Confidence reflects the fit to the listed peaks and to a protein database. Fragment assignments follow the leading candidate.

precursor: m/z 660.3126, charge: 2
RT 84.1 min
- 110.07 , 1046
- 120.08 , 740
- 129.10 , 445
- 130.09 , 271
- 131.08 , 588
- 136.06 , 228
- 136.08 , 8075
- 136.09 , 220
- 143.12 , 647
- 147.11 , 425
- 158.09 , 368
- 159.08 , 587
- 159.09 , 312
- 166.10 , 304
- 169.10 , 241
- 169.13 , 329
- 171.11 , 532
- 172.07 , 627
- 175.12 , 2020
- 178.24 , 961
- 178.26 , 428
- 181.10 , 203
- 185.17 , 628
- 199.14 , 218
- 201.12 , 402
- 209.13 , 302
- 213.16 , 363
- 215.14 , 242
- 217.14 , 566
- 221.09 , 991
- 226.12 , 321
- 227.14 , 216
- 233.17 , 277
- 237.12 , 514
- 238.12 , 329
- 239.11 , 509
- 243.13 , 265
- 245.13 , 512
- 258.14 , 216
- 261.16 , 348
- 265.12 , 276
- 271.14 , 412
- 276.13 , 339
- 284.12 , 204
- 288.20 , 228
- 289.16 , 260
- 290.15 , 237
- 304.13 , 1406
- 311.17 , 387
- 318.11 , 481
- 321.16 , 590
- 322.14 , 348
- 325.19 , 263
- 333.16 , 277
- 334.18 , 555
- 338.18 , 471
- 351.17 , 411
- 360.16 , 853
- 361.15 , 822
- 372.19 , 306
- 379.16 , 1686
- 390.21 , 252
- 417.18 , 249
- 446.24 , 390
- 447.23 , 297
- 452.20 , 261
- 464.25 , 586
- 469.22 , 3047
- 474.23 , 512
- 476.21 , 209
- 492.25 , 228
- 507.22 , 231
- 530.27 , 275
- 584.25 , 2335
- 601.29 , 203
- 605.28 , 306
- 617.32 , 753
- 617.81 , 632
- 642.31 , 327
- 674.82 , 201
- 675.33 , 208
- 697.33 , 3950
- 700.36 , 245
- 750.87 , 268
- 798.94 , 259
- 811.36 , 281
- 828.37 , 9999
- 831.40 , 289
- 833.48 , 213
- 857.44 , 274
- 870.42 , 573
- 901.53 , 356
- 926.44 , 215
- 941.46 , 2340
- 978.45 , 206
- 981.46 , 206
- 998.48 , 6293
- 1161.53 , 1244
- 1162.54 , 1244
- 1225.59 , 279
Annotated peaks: [(175.12, "y1"), (338.18, "y2"), (469.22, "y3"), (584.25, "y4"), (697.33, "y5"), (828.37, "y6"), (941.46, "y7"), (998.48, "y8"), (1161.53, "y9"), (159.08, "b2"), (322.14, "b3"), (379.16, "b4"), (492.25, "b5"), (158.09, "y1-NH3"), (321.16, "y2-NH3"), (811.36, "y6-NH3"), (981.46, "y8-NH3"), (304.13, "b3-H2O"), (361.15, "b4-H2O"), (474.23, "b5-H2O"), (605.28, "b6-H2O"), (131.08, "a2"), (351.17, "a4"), (464.25, "a5"), (143.12, "int(GI-CO)"), (171.11, "int(GI)"), (217.14, "int(IM-CO)"), (221.09, "int(YG)"), (237.12, "int(TY-CO)"), (245.13, "int(IM)"), (265.12, "int(TY)"), (334.18, "int(YGI)"), (360.16, "int(MLD)"), (136.08, "immonium Y"), (1162.54, "y9 iso1")]
Peptide candidates:
* GTYGIMLDMYR, probability 0.99
PTMs: none | Formula: C58H90N14O17S2 | Calculated monoisotopic mass: 1318.6050 Da | Bond coverage: 9 of 10 | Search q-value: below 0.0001 | Neutral mass: 1318.611 Da

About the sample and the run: The origin of the sample is Moorella thermoacetica ATCC 39073. Sample details: strain: ATCC 39073. enzyme=trypsin. Which instrument and fragmentation? Orbitrap Fusion Lumos and HCD.